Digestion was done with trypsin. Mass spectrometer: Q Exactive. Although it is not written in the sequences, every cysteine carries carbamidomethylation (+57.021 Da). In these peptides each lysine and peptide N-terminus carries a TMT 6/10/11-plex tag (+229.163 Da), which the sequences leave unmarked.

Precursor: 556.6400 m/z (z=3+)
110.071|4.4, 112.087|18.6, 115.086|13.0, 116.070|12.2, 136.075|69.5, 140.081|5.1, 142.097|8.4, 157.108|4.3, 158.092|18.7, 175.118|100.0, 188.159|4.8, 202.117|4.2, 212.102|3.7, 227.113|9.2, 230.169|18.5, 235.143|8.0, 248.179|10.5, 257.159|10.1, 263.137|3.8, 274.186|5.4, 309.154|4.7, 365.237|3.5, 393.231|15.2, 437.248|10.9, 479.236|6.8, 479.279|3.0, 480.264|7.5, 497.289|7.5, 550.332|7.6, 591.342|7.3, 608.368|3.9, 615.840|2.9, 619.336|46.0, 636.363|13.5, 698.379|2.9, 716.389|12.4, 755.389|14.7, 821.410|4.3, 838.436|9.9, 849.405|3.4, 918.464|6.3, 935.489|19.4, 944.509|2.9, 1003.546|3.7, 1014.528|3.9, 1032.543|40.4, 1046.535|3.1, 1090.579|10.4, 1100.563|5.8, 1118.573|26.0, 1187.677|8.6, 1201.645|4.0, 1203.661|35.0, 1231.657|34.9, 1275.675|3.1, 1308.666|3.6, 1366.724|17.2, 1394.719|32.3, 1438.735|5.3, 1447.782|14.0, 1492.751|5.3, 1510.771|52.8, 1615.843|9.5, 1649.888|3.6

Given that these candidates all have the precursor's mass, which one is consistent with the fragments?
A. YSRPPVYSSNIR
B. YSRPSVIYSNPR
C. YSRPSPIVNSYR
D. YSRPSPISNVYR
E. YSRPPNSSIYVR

The answer is E.

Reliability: confident, 99%
Marked peaks: y1 175.118; y2 274.186; y3 437.248; y4 550.332; y7 838.436; y8 935.489; y9 1032.543; y11 1275.675; b1 393.231; b2 480.264; b3 636.363; b6 944.509; b8 1118.573; b9 1231.657; b10 1394.719; y1-H2O 157.108; y1-NH3 158.092; y2-NH3 257.159; y7-NH3 821.410; y8-NH3 918.464; b3-NH3 619.336; b4-NH3 716.389; b8-H2O 1100.563; a1 365.237; a3 608.368; a8 1090.579; a9 1203.661; a10 1366.724; PN internal 212.102; YV-CO internal 235.143; YV internal 263.137; PPN internal 309.154; imm R-NH3 112.087; imm Y 136.075; tag ion 230.169